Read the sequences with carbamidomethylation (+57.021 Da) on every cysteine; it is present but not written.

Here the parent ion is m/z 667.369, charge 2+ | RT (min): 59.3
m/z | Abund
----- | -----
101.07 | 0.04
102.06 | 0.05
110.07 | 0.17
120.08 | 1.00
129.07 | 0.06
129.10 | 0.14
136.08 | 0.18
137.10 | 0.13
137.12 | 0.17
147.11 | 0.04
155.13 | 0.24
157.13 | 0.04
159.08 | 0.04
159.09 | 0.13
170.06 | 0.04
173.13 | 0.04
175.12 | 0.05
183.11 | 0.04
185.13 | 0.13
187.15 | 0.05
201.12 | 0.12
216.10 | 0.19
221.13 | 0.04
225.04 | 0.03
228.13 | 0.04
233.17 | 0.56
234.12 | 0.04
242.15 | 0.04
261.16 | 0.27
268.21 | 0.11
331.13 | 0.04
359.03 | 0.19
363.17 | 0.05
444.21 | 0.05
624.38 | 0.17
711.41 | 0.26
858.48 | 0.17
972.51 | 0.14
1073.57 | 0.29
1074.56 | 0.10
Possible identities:
#1 LFTNFSGADLLK[Label:13C(6)15N(2)], probability 0.99
Modified residues: a heavy SILAC label on K12; Formula: C56[13C]6H96N12[15N]2O18; Calculated monoisotopic mass: 1332.7169 Da; Intensity explained: 66%; Measured neutral mass: 1332.723 Da
Fragment annotation:
int GA-CO	101.07
F immonium	120.08
int GA	129.07
y(1)-H2O	137.12
y(1)	155.13
int TN	216.10
a(2)	233.17
b(2)	261.16
y(2)	268.21
int SGAD	331.13
int FTN	363.17
y(6)	624.38
y(7)	711.41
y(8)	858.48
y(9)	972.51
y(10)	1073.57

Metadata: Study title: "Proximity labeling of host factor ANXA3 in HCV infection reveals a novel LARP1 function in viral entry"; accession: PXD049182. Experimental condition: organism: Homo sapiens; hepatitis C virus; strain: Huh7.5; material: cell lysate streptavidin pull-down; extract: biotinylated proteins, streptavidin enrichment, in-gel trypsin digest. Protein digestion was performed with trypsin. Mass spectrometer: Q Exactive. Fragmentation method: HCD.